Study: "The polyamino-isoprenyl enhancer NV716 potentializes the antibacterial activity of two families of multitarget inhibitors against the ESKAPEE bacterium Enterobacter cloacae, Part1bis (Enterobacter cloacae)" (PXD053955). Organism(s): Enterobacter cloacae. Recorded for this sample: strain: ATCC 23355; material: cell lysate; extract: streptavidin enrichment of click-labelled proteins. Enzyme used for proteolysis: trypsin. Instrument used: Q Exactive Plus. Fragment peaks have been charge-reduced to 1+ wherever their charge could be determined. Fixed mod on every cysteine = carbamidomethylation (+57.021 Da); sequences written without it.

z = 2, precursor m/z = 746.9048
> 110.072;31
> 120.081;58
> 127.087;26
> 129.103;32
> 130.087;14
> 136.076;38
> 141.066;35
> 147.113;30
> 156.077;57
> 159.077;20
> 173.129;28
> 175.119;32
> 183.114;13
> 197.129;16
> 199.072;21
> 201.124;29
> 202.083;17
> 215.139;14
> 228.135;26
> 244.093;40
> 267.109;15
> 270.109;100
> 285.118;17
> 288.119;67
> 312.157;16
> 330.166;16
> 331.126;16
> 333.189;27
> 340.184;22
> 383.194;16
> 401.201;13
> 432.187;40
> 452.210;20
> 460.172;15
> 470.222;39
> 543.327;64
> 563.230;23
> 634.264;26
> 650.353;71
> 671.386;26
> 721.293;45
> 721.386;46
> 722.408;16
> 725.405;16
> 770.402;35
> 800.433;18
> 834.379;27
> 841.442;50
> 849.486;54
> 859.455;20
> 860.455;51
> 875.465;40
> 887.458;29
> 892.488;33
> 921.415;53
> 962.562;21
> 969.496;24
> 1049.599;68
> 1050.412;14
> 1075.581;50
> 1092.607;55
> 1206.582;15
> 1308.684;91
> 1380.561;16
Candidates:
1. ASEISIK(+43.01)AGADFIK	highly likely, 90%
PTMs: carbamylation on K7; Chemical formula: C66H109N17O22; Backbone bonds with an ion: 7 of 13; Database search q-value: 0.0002; Neutral mass: 1491.795 Da
Explained peaks:
- 120.081: immonium F
- 129.103: y1-H2O
- 130.087: y1-NH3
- 141.066: b2-H2O
- 147.113: y1
- 159.077: b2
- 244.093: int(GAD)
- 270.109: b3-H2O
- 288.119: b3
- 312.157: int(SEI-H2O)
- 330.166: int(SEI)
- 383.194: b4-H2O
- 401.201: b4
- 470.222: b5-H2O
- 650.353: y6
- 721.386: y7
- 875.465: y8-NH3
- 892.488: y8
- 1075.581: y10-NH3
- 1092.607: y10